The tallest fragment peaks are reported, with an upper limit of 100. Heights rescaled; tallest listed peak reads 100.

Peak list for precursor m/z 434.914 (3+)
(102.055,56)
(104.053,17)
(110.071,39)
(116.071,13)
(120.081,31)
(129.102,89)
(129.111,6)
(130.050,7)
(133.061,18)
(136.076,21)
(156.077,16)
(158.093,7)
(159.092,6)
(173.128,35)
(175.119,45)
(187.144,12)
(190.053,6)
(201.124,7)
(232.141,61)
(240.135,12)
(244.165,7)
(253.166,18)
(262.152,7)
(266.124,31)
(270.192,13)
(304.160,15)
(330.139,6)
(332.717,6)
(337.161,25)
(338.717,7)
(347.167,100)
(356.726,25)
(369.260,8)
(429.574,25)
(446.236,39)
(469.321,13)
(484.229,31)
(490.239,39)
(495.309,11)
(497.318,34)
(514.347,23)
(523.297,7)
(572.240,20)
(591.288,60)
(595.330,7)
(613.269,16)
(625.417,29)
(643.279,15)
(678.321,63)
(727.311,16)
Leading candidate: LRVQKSTWER (prob. 0.99)
Matched intensity: 36%
Matched peaks:
mz,ion
102.06,imm(E)
158.09,y1-NH3
159.09,imm(W)
175.12,y1
253.17,b2-NH3
270.19,b2
304.16,y2
356.73,b6++
369.26,b3
469.32,a4
490.24,y3
497.32,b4
591.29,y4
595.33,y9++
625.42,b5
678.32,y5

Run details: Species sampled: Mus musculus. Enzymatic digestion was performed using trypsin. Data were collected on Q Exactive.